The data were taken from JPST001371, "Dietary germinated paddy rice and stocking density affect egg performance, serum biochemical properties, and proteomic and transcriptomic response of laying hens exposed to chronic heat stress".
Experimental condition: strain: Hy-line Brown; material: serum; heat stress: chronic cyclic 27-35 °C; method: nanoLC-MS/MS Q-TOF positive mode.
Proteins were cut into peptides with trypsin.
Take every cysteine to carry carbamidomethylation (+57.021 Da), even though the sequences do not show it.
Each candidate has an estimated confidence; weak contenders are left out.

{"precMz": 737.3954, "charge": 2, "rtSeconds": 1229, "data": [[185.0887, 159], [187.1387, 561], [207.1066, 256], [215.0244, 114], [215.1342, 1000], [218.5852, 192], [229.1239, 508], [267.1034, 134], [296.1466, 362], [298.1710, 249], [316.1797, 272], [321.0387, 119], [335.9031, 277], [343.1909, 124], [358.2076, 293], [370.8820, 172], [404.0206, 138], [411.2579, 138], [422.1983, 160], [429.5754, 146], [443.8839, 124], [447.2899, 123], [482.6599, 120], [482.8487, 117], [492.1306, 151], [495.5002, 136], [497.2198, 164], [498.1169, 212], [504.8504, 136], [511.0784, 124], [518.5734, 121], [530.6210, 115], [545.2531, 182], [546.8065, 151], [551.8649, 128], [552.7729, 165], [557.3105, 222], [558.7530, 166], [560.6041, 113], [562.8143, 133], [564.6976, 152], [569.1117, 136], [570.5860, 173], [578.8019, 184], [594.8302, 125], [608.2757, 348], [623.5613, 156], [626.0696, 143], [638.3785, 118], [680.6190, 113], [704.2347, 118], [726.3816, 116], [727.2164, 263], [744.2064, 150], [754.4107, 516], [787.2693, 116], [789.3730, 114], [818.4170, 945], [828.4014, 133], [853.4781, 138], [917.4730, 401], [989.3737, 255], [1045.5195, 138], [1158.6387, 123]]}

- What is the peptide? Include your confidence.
  - TITIQVPLWM(ox)AGK | confident, 99%

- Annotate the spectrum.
  215.1342: b2, 818.4170: y7, 187.1387: a2, 754.4107: y7-CH4SO, 917.4730: y8, 608.2757: y5, 316.1797: b3, 298.1710: b3-H2O, 557.3105: b5, 422.1983: y4, 1045.5195: y9, 411.2579: b4-H2O, 853.4781: y8-CH4SO, 343.1909: int(TIQ), 638.3785: b6-H2O

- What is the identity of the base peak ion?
  The ion observed at m/z 215.1342 is b2. It represents the first 2 residues (TI), charge 1+.

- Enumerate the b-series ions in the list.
  b2, b3 and b5.